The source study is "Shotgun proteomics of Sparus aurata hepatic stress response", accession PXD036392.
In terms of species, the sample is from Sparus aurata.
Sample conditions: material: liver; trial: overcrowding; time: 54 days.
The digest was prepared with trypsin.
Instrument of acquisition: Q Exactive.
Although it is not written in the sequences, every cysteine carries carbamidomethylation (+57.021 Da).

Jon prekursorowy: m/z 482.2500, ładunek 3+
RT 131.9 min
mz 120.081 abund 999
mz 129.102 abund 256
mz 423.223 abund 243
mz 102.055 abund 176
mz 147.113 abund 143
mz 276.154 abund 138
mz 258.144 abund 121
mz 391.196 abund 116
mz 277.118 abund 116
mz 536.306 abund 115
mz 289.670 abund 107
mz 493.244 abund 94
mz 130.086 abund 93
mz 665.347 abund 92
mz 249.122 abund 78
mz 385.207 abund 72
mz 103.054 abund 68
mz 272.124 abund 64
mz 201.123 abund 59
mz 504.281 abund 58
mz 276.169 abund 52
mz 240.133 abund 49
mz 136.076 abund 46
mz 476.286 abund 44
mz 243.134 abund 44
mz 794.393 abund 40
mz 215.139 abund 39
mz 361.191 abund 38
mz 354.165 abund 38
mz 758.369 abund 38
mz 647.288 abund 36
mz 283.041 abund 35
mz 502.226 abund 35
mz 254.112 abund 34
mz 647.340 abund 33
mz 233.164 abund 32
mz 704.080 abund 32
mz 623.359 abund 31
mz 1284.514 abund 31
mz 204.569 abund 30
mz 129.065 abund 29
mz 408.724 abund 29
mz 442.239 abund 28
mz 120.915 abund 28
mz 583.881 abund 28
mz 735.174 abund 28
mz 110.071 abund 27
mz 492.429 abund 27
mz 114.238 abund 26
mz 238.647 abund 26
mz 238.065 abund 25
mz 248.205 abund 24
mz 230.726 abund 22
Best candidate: FKDIFEEIFEK
Certainty: high
Modified residues: none; Formula: C70H101N13O20; Calculated mass: 1443.7286 Da; Matched intensity: 69%; Backbone bonds with an ion: 9 of 10; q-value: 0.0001; Organism: Sparus aurata; Measured neutral mass: 1443.728 Da; Order not shown by the fragments: F1-K2
Assignments: imm(F) at 120.081, y1-H2O at 129.102, y3 at 423.223, imm(E) at 102.055, y1 at 147.113, y2 at 276.154, y2-H2O at 258.144, b3 at 391.196, int(FE) at 277.118, y4 at 536.306, y1-NH3 at 130.086, y5 at 665.347, int(FE-CO) at 249.122, b4 at 504.281, b2 at 276.169, a4 at 476.286, int(EI) at 243.134, y6 at 794.393, int(EI-CO) at 215.139, y5-H2O at 647.340